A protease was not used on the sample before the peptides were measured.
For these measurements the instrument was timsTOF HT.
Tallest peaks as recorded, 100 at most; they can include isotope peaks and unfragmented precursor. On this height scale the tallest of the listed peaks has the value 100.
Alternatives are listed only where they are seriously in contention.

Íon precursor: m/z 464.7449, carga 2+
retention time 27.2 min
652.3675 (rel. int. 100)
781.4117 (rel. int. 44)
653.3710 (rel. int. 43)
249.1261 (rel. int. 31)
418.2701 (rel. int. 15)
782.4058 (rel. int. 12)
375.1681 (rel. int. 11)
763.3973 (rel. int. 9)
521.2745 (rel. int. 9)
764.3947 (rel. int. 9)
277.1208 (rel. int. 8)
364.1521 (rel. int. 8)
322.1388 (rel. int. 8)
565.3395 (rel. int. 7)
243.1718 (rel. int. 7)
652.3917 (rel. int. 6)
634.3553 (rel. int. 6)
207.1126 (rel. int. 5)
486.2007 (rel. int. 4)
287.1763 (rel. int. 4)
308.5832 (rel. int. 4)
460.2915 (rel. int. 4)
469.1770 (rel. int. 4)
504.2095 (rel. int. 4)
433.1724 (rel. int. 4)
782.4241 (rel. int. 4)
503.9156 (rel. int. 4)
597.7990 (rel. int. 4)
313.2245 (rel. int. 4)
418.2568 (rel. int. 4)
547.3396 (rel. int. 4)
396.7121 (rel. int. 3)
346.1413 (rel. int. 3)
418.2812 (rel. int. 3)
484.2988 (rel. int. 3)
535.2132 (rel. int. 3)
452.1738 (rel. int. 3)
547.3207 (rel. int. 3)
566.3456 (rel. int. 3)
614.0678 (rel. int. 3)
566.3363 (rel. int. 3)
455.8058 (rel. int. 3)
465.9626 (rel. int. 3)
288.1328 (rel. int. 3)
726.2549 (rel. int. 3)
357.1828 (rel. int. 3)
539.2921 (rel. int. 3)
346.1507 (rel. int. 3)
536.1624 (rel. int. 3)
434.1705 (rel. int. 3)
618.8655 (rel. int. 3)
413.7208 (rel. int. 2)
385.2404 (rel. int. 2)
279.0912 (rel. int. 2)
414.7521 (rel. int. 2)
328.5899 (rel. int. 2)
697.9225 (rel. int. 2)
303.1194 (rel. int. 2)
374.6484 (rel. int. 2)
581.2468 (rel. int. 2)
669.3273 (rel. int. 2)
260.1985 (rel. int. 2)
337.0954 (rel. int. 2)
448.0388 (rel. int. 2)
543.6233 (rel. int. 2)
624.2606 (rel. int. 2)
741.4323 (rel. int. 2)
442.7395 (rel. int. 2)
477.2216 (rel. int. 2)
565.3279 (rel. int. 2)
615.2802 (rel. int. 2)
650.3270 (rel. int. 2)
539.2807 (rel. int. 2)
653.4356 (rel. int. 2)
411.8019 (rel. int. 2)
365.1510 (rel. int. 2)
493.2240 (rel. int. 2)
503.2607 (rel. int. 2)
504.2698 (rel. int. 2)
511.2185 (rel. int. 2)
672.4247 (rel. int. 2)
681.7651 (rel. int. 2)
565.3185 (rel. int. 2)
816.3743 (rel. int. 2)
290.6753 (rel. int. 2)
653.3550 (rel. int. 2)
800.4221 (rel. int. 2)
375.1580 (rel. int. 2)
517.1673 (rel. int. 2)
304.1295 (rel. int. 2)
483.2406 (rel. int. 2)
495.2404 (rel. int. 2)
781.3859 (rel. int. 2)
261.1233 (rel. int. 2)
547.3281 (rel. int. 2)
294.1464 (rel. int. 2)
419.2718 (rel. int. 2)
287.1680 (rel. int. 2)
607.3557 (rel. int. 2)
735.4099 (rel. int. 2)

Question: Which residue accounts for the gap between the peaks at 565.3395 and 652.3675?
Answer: The separation is 87.0280, consistent with serine (S) at residue mass 87.0320.

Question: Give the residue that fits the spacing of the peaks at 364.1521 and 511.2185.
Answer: Peak-to-peak difference 147.0664; matches phenylalanine (F), residue mass 147.0684.

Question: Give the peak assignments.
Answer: 243.1718 = y2-NH3, 249.1261 = a2, 260.1985 = y2, 277.1208 = b2, 304.1295 = internal-SFS-H2O, 313.2245 = y3-H2O, 322.1388 = internal-SFS, 346.1413 = b3-H2O, 364.1521 = b3, 418.2701 = y4, 419.2718 = y4+i, 511.2185 = b4, 547.3207 = y5-H2O, 565.3395 = y5, 566.3456 = y5+i, 634.3553 = y6-H2O, 652.3675 = y6, 653.3710 = y6+i, 763.3973 = y7-H2O, 764.3947 = y7-H2O+i, 781.4117 = y7

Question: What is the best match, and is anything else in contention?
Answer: FESFSAKL, 0.99

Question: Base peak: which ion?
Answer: The signal at m/z 652.3675 corresponds to y6, namely the last 6 residues (SFSAKL), charge 1+.

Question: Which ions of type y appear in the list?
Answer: y2, y4, y5, y6 and y7.

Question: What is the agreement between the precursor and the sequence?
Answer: Theory gives m/z 464.7424; the error is then +5.4 ppm.

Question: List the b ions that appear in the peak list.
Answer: b2, b3 and b4.